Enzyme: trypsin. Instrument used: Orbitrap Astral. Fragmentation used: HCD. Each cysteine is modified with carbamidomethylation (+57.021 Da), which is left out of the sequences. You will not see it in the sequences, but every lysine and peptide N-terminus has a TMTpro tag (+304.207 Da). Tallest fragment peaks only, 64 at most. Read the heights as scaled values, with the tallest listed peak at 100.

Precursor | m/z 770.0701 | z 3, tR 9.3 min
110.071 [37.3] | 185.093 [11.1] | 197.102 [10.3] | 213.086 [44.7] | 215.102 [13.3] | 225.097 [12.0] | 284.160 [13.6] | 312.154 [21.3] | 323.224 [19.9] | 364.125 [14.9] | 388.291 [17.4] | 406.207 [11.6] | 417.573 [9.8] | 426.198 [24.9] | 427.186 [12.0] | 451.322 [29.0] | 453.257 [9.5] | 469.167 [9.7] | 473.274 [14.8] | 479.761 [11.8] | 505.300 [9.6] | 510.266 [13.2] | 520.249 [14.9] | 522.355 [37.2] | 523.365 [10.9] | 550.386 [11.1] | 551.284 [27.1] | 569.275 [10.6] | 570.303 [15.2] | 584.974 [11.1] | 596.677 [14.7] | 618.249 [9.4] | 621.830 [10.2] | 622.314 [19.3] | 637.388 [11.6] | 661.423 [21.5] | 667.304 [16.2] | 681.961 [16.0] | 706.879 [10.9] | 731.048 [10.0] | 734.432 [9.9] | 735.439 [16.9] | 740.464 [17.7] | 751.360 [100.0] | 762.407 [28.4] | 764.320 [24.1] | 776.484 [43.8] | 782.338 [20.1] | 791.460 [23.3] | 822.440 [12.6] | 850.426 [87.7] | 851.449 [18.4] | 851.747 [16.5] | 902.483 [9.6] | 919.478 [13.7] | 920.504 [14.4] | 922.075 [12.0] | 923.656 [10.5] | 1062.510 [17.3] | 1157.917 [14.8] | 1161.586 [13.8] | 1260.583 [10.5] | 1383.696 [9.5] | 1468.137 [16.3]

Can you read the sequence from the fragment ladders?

The precursor's neutral mass is 2307.188 Da, given m/z 770.0701 and charge 3+.

Reading from the C-terminal end, the y series starts at water plus a proton (19.018):
y1 451.322: +432.304 = K(+304.21)
y2 522.355: +71.033 = A
y3 637.388: +115.033 = D
y4 734.432: +97.044 = P
y5 791.460: +57.028 = G
y6 920.504: +129.044 = E
Difference between MH+ and the last y ion: 1387.69 = residues left unassigned

b series, N-terminal end first, starting from the mass of a proton (1.007):
b2 551.284: +550.277 = a gap, perhaps D + M, after taking off the terminal +304.21
b3 622.314: +71.030 = A
b4 751.360: +129.046 = E
b5 850.426: +99.066 = V
b7 1062.510: +212.084 = a gap, perhaps D + P
b8 1161.586: +99.076 = V

Given the precursor mass, the b ion at 1161.586 and the y ion at 920.504 break bonds that are 227.11 apart: a gap, perhaps L/I + N, or Q + V

Putting the steps together: (550.277 Da)AEV(212.084 Da)V(227.11 Da)EGPDAK. This is not a full sequence.

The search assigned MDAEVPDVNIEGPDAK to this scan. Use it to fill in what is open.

550.277 = [+304.2071]-MD (calculated 550.275)
212.084 = PD (calculated 212.080)
227.11 = NI (calculated 227.127)
The whole peptide comes to 2307.191 Da, against 2307.188 measured.

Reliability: 99%
Marked peaks:
y1	451.322
y2	522.355
y3	637.388
y4	734.432
y5	791.460
y6	920.504
b2	551.284
b3	622.314
b4	751.360
b5	850.426
b7	1062.510
b8	1161.586
y6-H2O	902.483
a5	822.440
internal VPD	312.154
internal PDVN	426.198